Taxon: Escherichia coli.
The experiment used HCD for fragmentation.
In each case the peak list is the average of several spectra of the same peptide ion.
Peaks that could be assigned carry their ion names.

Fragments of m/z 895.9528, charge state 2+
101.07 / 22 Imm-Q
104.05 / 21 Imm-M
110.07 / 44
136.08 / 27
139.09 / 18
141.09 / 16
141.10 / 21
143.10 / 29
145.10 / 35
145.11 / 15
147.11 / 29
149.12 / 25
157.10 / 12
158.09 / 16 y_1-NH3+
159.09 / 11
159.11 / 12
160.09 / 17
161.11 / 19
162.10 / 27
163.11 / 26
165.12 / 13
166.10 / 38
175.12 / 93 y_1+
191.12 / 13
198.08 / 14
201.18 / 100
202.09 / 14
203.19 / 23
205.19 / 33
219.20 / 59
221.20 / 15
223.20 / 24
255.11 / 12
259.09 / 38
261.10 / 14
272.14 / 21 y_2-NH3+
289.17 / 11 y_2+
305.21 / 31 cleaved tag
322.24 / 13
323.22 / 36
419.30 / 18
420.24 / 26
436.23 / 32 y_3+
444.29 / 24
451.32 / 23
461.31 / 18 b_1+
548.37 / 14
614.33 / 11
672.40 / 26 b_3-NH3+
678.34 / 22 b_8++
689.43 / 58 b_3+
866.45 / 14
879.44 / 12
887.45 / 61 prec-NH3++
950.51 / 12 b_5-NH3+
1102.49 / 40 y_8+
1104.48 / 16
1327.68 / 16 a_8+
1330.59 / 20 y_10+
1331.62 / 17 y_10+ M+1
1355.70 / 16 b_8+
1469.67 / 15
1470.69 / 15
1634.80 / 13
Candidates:
* [+304.2054]-RLDFMMQEFNR [0.99]
Modified residues: an iTRAQ 8-plex tag on the N-terminus | Formula: C71[13C]7H123N22[15N]O21S2 | Matched intensity: 35% | Backbone bonds with an ion: 5 of 10 | Protein: Endoribonuclease YicC (yicC, P23839) | Order taken from the database: L2-D3, F4-E8